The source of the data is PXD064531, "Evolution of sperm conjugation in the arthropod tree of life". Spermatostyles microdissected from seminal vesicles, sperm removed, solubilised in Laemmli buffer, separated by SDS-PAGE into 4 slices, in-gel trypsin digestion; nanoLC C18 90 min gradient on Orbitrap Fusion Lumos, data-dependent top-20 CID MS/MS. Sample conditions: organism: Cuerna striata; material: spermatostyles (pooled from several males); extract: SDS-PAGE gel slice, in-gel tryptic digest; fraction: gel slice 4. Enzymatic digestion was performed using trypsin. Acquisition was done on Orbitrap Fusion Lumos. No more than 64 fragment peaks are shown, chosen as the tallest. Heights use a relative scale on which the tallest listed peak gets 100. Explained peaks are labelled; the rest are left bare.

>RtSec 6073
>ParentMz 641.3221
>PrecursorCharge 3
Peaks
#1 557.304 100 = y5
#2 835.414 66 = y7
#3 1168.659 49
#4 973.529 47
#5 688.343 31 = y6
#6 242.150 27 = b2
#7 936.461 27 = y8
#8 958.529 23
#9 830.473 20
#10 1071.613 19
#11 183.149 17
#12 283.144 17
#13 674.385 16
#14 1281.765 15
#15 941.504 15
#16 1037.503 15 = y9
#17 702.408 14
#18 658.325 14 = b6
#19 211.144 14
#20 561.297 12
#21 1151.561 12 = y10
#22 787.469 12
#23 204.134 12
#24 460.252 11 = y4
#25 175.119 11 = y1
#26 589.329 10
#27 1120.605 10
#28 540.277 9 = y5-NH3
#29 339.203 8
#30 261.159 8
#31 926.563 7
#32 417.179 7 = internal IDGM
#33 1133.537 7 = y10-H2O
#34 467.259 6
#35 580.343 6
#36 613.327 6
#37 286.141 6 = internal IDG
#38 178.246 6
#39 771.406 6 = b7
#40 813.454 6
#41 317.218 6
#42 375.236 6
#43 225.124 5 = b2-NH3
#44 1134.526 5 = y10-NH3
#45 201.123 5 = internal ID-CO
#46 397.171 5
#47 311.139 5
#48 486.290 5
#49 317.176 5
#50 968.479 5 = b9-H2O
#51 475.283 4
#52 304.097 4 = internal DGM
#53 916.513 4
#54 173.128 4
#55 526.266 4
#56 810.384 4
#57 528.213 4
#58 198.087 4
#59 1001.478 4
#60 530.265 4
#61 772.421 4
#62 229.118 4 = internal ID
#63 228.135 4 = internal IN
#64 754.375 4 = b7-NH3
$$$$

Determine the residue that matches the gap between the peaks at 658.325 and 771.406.
The observed gap, 113.081, agrees with the residue mass of leucine or isoleucine (L/I), 113.084.

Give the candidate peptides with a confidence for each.
LQIDGMINTTFMPGVER
Reliability: 0.99